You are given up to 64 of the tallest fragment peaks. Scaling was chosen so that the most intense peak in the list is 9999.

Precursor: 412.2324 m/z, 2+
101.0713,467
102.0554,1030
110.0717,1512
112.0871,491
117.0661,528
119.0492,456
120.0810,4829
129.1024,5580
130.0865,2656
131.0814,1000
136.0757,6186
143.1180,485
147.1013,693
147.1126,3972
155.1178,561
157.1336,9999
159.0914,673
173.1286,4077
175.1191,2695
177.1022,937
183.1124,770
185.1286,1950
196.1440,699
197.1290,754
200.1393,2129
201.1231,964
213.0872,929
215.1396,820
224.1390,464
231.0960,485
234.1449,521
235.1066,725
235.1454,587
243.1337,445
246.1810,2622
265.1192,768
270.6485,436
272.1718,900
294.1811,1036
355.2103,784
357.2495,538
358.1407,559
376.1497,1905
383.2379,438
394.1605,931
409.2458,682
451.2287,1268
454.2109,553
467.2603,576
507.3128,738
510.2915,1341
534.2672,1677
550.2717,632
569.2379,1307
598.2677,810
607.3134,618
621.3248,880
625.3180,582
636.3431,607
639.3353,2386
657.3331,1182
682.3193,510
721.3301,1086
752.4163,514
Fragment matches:
mz,ion
147.1126,y1
246.1810,y2
409.2458,y3
510.2915,y4
639.3353,y5
752.4163,y6
185.1286,b2
129.1024,y1-H2O
130.0865,y1-NH3
621.3248,y5-H2O
157.1336,a2
376.1497,internal ETY-H2O
394.1605,internal ETY
102.0554,imm(E)
136.0757,imm(Y)
Peptide candidates:
#1 ALETYVK (confidence 0.99)
Modified residues: none | Molecular formula: C38H62N8O12 | Precursor error: +1.9 ppm | Explained intensity: 47% | Bonds covered: 6 of 6 | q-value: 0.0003 | Organism: Chlamydomonas reinhardtii | Observed mass: 822.450 Da | Order not shown by the fragments: none

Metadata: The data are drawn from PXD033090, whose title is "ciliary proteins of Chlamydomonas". The sample is from Chlamydomonas reinhardtii. Protease used: trypsin. The instrument was Q Exactive HF, and the fragmentation method was HCD.